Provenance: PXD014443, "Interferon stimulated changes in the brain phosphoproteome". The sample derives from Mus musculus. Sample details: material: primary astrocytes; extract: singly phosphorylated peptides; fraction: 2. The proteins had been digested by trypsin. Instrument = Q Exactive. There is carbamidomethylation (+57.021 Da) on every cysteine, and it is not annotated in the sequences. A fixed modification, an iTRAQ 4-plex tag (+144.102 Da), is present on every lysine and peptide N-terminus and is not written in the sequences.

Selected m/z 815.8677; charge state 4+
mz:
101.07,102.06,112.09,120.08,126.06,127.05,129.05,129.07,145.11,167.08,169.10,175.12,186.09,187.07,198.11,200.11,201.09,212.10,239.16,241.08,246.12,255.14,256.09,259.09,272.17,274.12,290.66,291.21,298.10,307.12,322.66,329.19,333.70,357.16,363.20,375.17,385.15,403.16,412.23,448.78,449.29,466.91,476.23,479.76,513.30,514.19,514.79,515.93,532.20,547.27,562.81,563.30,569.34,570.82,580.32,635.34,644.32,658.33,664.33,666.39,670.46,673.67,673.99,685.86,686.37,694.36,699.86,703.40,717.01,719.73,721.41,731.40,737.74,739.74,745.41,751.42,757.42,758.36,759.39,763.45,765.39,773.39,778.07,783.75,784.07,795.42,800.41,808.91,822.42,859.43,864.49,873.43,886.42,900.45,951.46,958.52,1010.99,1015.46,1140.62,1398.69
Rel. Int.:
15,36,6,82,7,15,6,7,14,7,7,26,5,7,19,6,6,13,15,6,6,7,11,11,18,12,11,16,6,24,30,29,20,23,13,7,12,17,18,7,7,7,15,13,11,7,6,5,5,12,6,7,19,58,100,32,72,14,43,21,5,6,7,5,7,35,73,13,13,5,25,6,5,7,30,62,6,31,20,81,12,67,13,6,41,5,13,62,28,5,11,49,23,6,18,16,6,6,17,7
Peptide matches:
* RPKPEEDEEFAEFS[Phospho]GEEGANPAM[Oxidation]GPR (secure, 99%)
Modifications: phosphorylation on S14 and oxidation on M23
Theoretical neutral mass: 3259.4373 Da
Precursor mass error: +1.4 ppm
Share of listed intensity explained: 54%
Backbone bonds with an ion: 18 of 25
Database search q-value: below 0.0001
Protein: Lysine-specific demethylase 4C (Kdm4c, Q8VCD7)
Organism: Mus musculus
Measured neutral mass: 3259.442 Da
Residues the ladder does not order: R1-K3, P4-E5, F13-E16, G18-A19
Explained peaks: imm(E) 102.06 | imm(R-NH3) 112.09 | imm(F) 120.08 | tag ion 145.11 | y1 175.12 | y2-NH3 255.14 | y2 272.17 | y6-CH4SO^2 290.66 | y6^2 322.66 | y3 329.19 | y4-CH4SO 412.23 | b5^2 448.78 | b5^2 iso1 449.29 | b9^3 466.91 | y4 476.23 | b6^2 513.30 | b10^3 515.93 | y5 547.27 | b7^2 570.82 | y6-CH4SO 580.32 | b8^2 635.34 | y6 644.32 | b3 670.46 | y7-CH4SO 694.36 | b9^2 699.86 | y7 758.36 | b10^2 773.39 | b11-NH3^2 800.41 | b11^2 808.91 | y9-CH4SO 822.42 | b12^2 873.43 | y9 886.42 | y10-CH4SO 951.46 | y10 1015.46 | b7 1140.62